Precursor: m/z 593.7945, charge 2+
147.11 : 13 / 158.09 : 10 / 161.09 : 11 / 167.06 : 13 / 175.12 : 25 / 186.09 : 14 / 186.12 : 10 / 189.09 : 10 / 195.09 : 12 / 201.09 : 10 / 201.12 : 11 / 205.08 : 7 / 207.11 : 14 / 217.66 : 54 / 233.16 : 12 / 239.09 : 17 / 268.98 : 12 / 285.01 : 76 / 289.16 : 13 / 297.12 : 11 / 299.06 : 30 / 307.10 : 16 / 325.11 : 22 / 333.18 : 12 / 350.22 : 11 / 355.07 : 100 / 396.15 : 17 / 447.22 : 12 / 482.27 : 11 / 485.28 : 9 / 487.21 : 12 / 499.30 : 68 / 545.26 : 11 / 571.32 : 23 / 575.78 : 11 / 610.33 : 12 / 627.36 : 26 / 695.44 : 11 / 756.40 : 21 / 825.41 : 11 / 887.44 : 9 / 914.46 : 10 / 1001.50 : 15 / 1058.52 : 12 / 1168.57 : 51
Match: QGSSAEQPLGGR
Confidence: 0.99
Elemental formula: C47H79N17O19; Calculated mass: 1185.5738 Da; Cleavages seen: 8 of 11; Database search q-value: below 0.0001; Protein: Tensin-3 (TNS3, Q68CZ2); Position in protein: 760-771; Species: Homo sapiens; Precursor neutral mass: 1185.574 Da
Ion assignments:
mz,ion
158.09,a2
175.12,y1
186.09,b2
289.16,y3
482.27,y5-NH3
499.30,y5
610.33,y6-NH3
627.36,y6
756.40,y7
914.46,y9
1001.50,y10
1058.52,y11

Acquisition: Organism: Homo sapiens. The study tests a T2A self-cleaving peptide and a non-cleavable mutant as matched controls for TurboID proximity labeling, so that the protein of interest is present in both experimental and control setups. It is applied to find interactors of the glucocorticoid receptor and the SARS-CoV-2 nucleocapsid and NSP7 proteins in doxycycline-inducible human cells. Digestion: trypsin. Acquired on Q Exactive HF. Fragment peaks have been charge-reduced to 1+ wherever their charge could be determined.